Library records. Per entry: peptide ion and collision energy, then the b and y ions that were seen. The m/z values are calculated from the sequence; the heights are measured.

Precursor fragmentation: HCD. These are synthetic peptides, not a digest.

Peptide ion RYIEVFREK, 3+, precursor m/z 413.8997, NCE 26
562.30 [100] [b4]
433.26 [82] [b3]
579.32 [75] [y4]
339.70 [35] [y5^2]
320.17 [32] [b2]
678.39 [29] [y5]
547.29 [24] [b8^2]
432.26 [17] [y3]
290.17 [15] [y4^2]
661.37 [13] [b5]
147.11 [10] [y1]
482.77 [10] [b7^2]
807.44 [10] [y6]
281.65 [6] [b4^2]
404.22 [5] [y6^2]
808.44 [4] [b6]
404.72 [2] [b6^2]
276.16 [2] [y2]
331.19 [1] [b5^2]
460.76 [1] [y7^2]
542.30 [1] [y8^2]
920.52 [1] [y7]
216.63 [1] [y3^2]
217.13 [1] [b3^2]
1083.58 [1] [y8]

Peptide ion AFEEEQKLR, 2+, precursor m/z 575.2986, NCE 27
931.48 [100] [y7]
539.78 [82] [y8^2]
466.25 [76] [y7^2]
802.44 [63] [y6]
219.11 [62] [b2]
673.40 [37] [y5]
544.36 [29] [y4]
175.12 [20] [y1]
348.16 [18] [b3]
288.20 [16] [y2]
401.72 [15] [y6^2]
416.30 [14] [y3]
975.48 [9] [b8]
477.20 [7] [b4]
606.24 [5] [b5]
1078.55 [4] [y8]
734.30 [4] [b6]
862.39 [3] [b7]
337.20 [1] [y5^2]
272.68 [1] [y4^2]

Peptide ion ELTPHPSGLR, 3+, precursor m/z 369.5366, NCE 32
529.31 [100] [y5]
333.69 [22] [y6^2]
432.26 [17] [y4]
265.16 [12] [y5^2]
175.12 [9] [y1]
666.37 [8] [y6]
382.21 [7] [y7^2]
345.22 [5] [y3]
763.42 [2] [y7]
432.74 [1] [y8^2]
243.13 [1] [b2]
288.20 [1] [y2]

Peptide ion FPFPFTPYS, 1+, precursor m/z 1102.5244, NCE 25
711.33 [100] [y6]
737.37 [93] [b6]
366.17 [40] [y3]
858.40 [28] [y7]
392.20 [20] [b3]
997.48 [19] [b8]
467.21 [18] [y4]
636.32 [17] [b5]
245.13 [17] [b2]
489.25 [15] [b4]
955.46 [12] [y8]
834.42 [3] [b7]
269.11 [1] [y2]
614.28 [1] [y5]

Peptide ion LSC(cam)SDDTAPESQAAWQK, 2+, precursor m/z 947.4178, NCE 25
1044.51 [100] [y9]
1115.55 [21] [y10]
850.32 [20] [b8]
461.25 [13] [y3]
532.29 [9] [y4]
1216.60 [9] [y11]
603.32 [8] [y5]
847.36 [8] [y15^2]
818.42 [8] [y7]
275.17 [7] [y2]
678.24 [7] [b6]
1331.62 [7] [y12]
779.29 [6] [b7]
1533.68 [6] [y14]
563.21 [6] [b5]
1446.65 [5] [y13]
890.88 [3] [y16^2]
361.15 [3] [b3]
731.38 [3] [y6]
147.11 [3] [y1]
448.19 [2] [b4]
1433.58 [2] [b14]
1362.55 [2] [b13]
1076.42 [2] [b10]
1619.66 [2] [b15]
1291.51 [1] [b12]
201.12 [1] [b2]
1163.45 [1] [b11]
1747.72 [1] [b16]
1693.71 [1] [y15]
522.76 [1] [y9^2]
767.34 [1] [y14^2]
1780.74 [1] [y16]
558.28 [1] [y10^2]

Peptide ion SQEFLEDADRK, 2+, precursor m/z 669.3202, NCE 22
734.34 [100] [b6]
216.10 [62] [b2]
1122.54 [61] [y9]
345.14 [55] [b3]
993.50 [51] [y8]
733.35 [42] [y6]
604.30 [40] [y5]
846.43 [38] [y7]
303.21 [29] [y2]
561.77 [28] [y9^2]
147.11 [23] [y1]
492.21 [23] [b4]
489.28 [23] [y4]
605.29 [17] [b5]
1035.43 [13] [b9]
596.27 [13] [b10^2]

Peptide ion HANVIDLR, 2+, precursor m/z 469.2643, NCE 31
288.20 [100] [y2]
800.46 [48] [y7]
209.10 [42] [b2]
729.43 [39] [y6]
650.33 [23] [b6]
175.12 [16] [y1]
422.21 [11] [b4]
615.38 [9] [y5]
323.15 [5] [b3]
516.31 [5] [y4]
535.30 [3] [b5]
403.23 [3] [y3]

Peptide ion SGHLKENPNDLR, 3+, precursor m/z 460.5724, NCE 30
288.20 [100] [y2]
307.67 [82] [y5^2]
614.33 [77] [y5]
517.27 [41] [y4]
282.12 [32] [b3]
549.80 [29] [y9^2]
652.34 [27] [b6]
403.23 [26] [y3]
395.20 [24] [b4]
175.12 [21] [y1]
546.76 [21] [b10^2]
766.38 [19] [b7]
383.70 [16] [b7^2]
523.30 [12] [b5]
145.06 [10] [b2]